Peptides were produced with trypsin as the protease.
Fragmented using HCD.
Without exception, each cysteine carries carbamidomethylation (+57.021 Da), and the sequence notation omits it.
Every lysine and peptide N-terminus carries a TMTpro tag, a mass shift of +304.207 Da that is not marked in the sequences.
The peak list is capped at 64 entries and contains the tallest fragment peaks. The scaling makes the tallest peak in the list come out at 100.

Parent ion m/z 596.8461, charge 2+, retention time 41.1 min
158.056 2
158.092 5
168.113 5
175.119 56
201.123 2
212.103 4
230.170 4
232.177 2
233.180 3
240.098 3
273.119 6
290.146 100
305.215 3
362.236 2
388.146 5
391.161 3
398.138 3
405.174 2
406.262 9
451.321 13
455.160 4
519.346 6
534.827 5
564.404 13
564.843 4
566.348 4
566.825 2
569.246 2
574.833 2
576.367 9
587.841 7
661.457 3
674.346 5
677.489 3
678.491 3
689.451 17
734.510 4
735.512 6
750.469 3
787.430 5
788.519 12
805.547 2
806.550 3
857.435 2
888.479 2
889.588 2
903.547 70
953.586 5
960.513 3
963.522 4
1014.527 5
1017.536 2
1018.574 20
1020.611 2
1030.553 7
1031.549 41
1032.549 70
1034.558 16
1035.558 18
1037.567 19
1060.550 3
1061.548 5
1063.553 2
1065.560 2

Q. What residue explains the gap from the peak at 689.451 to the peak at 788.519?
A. They sit 99.068 apart, and that matches valine (V) (residue mass 99.068).

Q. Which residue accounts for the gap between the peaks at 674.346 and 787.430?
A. That is a gap of 113.084, so it matches leucine or isoleucine (L/I) (residue mass 113.084).

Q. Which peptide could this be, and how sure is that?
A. TLGLVDDR, 99%

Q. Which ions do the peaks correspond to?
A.
| m/z | ion |
|---|---|
| 175.119 | y1+ |
| 290.146 | y2+ |
| 405.174 | y3+ |
| 674.346 | y6+ |
| 787.430 | y7+ |
| 406.262 | b1+ |
| 519.346 | b2+ |
| 576.367 | b3+ |
| 689.451 | b4+ |
| 788.519 | b5+ |
| 903.547 | b6+ |
| 1018.574 | b7+ |
| 158.092 | y1-NH3+ |
| 273.119 | y2-NH3+ |
| 388.146 | y3-NH3+ |
| 661.457 | a4+ |
| 587.841 | p-H2O++ |
| 305.215 | intact tag |

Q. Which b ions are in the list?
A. b1, b2, b3, b4, b5, b6 and b7.